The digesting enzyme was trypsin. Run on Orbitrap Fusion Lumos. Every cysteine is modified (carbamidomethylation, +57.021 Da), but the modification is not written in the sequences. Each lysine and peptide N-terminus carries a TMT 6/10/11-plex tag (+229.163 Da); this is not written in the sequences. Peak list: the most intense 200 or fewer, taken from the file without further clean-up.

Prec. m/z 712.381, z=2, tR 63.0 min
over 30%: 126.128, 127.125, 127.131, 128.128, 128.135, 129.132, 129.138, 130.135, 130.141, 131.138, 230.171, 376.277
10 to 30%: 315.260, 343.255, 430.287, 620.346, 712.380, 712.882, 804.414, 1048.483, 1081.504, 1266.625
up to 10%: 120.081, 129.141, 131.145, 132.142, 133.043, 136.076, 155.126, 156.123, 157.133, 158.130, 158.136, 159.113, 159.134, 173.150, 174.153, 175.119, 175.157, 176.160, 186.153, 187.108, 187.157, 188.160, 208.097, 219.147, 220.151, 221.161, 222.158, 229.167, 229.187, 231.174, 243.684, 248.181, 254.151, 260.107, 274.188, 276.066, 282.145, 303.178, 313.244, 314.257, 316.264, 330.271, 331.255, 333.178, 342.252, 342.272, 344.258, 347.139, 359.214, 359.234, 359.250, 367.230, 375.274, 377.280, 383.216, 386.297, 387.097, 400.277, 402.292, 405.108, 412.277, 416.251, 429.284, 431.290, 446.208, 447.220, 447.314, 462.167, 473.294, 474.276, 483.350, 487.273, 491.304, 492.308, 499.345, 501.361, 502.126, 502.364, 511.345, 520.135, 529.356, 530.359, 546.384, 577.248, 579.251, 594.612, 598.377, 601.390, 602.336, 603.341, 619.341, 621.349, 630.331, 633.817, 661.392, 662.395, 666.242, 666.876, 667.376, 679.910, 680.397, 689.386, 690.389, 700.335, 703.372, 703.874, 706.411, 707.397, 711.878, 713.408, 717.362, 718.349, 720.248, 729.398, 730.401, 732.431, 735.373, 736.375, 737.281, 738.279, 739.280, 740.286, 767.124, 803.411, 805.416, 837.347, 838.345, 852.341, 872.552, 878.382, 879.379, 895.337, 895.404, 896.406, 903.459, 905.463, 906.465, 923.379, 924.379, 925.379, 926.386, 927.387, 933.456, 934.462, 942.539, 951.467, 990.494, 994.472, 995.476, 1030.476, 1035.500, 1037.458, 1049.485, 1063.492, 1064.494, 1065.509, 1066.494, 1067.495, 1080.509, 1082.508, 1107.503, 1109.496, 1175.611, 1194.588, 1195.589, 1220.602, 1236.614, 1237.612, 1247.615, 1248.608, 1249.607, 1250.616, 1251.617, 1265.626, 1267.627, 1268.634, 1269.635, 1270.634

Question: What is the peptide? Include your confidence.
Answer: ISVCDEDK (confidence 99%)

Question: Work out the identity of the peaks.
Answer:
376.277 y1
491.304 y2
620.346 y3
735.373 y4
895.404 y5
994.472 y6
1081.504 y7
343.255 b1
430.287 b2
529.356 b3
689.386 b4
804.414 b5
933.456 b6
1048.483 b7
359.250 y1-NH3
473.294 y2-H2O
474.276 y2-NH3
602.336 y3-H2O
717.362 y4-H2O
718.349 y4-NH3
878.382 y5-NH3
1063.492 y7-H2O
412.277 b2-H2O
511.345 b3-H2O
1030.476 b7-H2O
315.260 a1
402.292 a2
501.361 a3
661.392 a4
905.463 a6
703.372 p-H2O++
703.874 p-NH3++
712.380 p++
159.113 int SV-CO
187.108 int SV
260.107 int VC
276.066 int CD
347.139 int SVC
387.097 int CDE-H2O
405.108 int CDE
462.167 int SVCD
520.135 int CDED
133.043 immonium C(cam)
230.171 whole tag
126.128 reporter
127.125 reporter
127.131 reporter
128.128 reporter
128.135 reporter
129.132 reporter
129.138 reporter
129.141 reporter
130.135 reporter
130.141 reporter
131.138 reporter
131.145 reporter
132.142 reporter M+1
231.174 whole tag M+1
316.264 a1 M+1
344.258 b1 M+1
377.280 y1 M+1
431.290 b2 M+1
492.308 y2 M+1
502.364 a3 M+1
530.359 b3 M+1
603.341 y3-H2O M+1
621.349 y3 M+1
662.395 a4 M+1
690.389 b4 M+1
712.882 p++ M+1
736.375 y4 M+1
805.416 b5 M+1
879.379 y5-NH3 M+1
896.406 y5 M+1
906.465 a6 M+1
934.462 b6 M+1
995.476 y6 M+1
1049.485 b7 M+1
1064.494 y7-H2O M+1
1082.508 y7 M+1

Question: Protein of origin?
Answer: Rabphilin-3A (Rph3a, P47708), residues 467 to 474 (not unique: other genes encoding it, 2).

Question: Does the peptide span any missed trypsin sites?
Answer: None.

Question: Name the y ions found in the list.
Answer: y1, y2, y3, y4, y5, y6 and y7.